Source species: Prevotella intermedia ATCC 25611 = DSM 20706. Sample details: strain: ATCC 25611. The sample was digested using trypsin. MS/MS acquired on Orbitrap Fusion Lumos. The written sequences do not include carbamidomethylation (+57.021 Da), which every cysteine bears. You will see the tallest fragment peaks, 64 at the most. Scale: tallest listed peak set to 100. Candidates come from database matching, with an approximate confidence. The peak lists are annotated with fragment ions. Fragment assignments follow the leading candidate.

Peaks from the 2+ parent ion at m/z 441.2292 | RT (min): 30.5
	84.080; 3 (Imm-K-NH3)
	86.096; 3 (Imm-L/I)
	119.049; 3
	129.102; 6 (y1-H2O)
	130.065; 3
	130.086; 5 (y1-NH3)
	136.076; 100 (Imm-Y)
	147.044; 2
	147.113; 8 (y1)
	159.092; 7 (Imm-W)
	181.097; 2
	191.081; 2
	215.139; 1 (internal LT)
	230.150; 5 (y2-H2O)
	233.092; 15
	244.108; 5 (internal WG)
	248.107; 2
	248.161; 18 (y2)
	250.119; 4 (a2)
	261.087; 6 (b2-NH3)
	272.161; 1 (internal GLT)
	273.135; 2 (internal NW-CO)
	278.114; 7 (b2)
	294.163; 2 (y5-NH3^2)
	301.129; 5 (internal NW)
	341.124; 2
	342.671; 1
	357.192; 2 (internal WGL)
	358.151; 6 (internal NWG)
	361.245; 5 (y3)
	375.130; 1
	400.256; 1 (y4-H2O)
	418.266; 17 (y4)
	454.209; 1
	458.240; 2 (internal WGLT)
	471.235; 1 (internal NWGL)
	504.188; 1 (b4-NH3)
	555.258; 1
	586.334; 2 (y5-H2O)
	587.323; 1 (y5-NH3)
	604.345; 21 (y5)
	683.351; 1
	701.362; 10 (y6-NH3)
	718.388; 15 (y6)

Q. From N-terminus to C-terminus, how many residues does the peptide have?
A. The peptide has 7 residues.

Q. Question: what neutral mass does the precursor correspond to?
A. The value is 880.444 Da, the product of (m/z − 1.00728) and 2.

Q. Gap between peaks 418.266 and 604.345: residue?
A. The spacing of 186.079 matches tryptophan (W), whose residue mass is 186.079.

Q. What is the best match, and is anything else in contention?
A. YNWGLTK
Confidence in the match: 99%

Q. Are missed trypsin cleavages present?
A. It has none.

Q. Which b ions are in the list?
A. b2.

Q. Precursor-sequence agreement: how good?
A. The expected m/z is 441.2294, making the error -0.5 ppm.

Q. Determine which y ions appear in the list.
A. y1, y2, y3, y4, y5 and y6.